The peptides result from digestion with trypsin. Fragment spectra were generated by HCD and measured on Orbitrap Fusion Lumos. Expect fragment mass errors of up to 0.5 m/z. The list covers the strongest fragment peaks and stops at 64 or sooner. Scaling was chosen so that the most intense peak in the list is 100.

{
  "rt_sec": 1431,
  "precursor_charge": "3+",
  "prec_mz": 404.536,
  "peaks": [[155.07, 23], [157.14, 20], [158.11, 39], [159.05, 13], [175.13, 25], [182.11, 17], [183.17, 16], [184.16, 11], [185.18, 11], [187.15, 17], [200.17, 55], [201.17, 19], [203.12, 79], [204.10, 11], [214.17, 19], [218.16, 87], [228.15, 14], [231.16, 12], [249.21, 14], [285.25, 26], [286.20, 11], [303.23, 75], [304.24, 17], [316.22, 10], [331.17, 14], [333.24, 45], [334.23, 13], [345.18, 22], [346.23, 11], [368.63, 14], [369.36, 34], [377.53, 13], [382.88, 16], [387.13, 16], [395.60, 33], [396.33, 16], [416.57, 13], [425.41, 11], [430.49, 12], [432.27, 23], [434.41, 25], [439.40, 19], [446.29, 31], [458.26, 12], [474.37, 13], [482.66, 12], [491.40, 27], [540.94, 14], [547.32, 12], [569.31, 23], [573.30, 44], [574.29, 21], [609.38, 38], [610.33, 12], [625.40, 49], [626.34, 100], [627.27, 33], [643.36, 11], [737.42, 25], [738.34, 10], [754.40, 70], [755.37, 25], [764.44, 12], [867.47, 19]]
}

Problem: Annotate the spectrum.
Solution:
mz,ion
157.14,y1-H2O
158.11,y1-NH3
175.13,y1
203.12,a2
231.16,b2
303.23,y2
345.18,b3
432.27,y3
434.41,y7^2
446.29,b8-H2O^2
458.26,b4
491.40,y8^2
540.94,y9^2
569.31,y4
626.34,y5
627.27,y5 M+1
643.36,b6
754.40,y6
755.37,y6 M+1
867.47,y7

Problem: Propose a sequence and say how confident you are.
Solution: MVNLQGHEQR (near certain, 99%)